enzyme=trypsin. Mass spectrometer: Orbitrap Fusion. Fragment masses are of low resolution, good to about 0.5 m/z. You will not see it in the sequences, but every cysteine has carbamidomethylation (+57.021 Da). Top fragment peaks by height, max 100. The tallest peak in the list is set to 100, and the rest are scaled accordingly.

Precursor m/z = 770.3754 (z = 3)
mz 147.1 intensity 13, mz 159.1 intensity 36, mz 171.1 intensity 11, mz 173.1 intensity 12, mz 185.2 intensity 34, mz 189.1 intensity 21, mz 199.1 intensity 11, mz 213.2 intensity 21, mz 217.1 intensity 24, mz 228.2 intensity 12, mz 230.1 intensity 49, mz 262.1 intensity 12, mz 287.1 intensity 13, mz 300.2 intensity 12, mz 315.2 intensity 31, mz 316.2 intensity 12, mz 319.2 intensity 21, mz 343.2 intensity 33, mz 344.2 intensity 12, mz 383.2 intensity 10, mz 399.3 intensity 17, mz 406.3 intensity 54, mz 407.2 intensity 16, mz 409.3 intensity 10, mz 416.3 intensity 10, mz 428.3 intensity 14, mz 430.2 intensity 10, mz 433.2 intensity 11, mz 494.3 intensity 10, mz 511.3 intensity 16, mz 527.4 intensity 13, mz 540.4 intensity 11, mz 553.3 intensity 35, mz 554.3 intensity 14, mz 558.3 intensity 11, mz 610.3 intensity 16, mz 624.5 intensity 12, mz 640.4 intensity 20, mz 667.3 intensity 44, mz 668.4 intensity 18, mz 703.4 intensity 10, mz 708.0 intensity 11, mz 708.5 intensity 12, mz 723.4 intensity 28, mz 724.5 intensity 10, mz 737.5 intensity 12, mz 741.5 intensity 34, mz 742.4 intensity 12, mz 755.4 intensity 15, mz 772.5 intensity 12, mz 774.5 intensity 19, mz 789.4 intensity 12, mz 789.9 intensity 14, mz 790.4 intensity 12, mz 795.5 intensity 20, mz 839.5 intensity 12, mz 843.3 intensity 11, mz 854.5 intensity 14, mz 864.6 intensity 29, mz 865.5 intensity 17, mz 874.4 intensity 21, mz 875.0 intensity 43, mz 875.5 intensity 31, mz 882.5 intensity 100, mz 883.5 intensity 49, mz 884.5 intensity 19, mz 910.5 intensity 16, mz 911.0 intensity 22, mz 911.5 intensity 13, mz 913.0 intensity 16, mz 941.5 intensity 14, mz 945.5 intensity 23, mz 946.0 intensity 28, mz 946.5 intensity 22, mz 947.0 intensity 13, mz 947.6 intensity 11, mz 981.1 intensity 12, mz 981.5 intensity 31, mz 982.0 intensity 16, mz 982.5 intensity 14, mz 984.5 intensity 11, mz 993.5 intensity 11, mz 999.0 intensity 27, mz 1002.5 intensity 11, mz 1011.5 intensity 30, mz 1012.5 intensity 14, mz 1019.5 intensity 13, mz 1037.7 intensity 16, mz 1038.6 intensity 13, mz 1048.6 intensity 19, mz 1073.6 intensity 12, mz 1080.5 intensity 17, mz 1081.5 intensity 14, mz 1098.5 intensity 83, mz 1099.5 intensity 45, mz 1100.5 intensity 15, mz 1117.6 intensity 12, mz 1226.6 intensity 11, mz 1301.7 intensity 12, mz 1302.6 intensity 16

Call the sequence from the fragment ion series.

The precursor appears at m/z 770.3754 with charge 3+; its neutral mass is 2308.104 Da.

Series: y; read from: C-terminus; start: water plus a proton (19.018):
y1 147.1: +128.1 = K/Q
y2 262.1: +115.0 = D
y3 319.2: +57.1 = G
y4 406.3: +87.1 = S
y5 553.3: +147.0 = F
y6 667.3: +114.0 = N
y7 795.5: +128.2 = K/Q
y8 882.5: +87.0 = S
y9 1011.5: +129.0 = E
y10 1098.5: +87.0 = S
y(n) 1226.6: +128.1 = a gap that fits K/Q, or A + G (order open)
The gap from the last y ion to the whole peptide (MH+) is 1082.5, which corresponds to a gap, not read here

Stepping through the b ions from the N-terminus, beginning from a proton (1.007):
b2 213.2: +212.2 = a gap that fits D + P, or L/I + V (order open)
b3 399.3: +186.1 = W
b4 527.4: +128.1 = K/Q
b6 741.5: +214.1 = a gap that fits D + V, or L/I + T (order open)
b7 854.5: +113.0 = L/I

Between the cleavages of b 854.5 and y 1226.6, by the precursor mass: 229.0 = a gap that fits D + N, or K/Q + T (order open)

Combined: [212.2 Da]W(K/Q)[214.1 Da]L[229.0 Da][128.1 Da]SES(K/Q)NFSGD(K/Q). These steps give only the mass of each gap. L stands for leucine or isoleucine, which have the same mass.

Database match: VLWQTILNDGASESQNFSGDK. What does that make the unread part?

VL weighs 212.152, for the gap of 212.2.
TI weighs 214.132, for the gap of 214.1.
ND weighs 229.070, for the gap of 229.0.
GA weighs 128.059, for the gap of 128.1.
Calculated mass 2308.097 Da; observed 2308.104 Da.

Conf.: firm, 99%
Assignments:
- y1, 147.1
- imm(W), 159.1
- a2, 185.2
- b2, 213.2
- y2, 262.1
- y3, 319.2
- b3, 399.3
- y4, 406.3
- y4 isotope, 407.2
- b4, 527.4
- y5, 553.3
- y5 isotope, 554.3
- b5-H2O, 610.3
- y6, 667.3
- y6 isotope, 668.4
- b6-H2O, 723.4
- b6-H2O isotope, 724.5
- b6, 741.5
- b6 isotope, 742.4
- y7, 795.5
- b7, 854.5
- y8, 882.5
- y8 isotope, 883.5
- y9-H2O, 993.5
- y9, 1011.5
- y9 isotope, 1012.5
- y10, 1098.5
- y10 isotope, 1099.5
- y12, 1226.6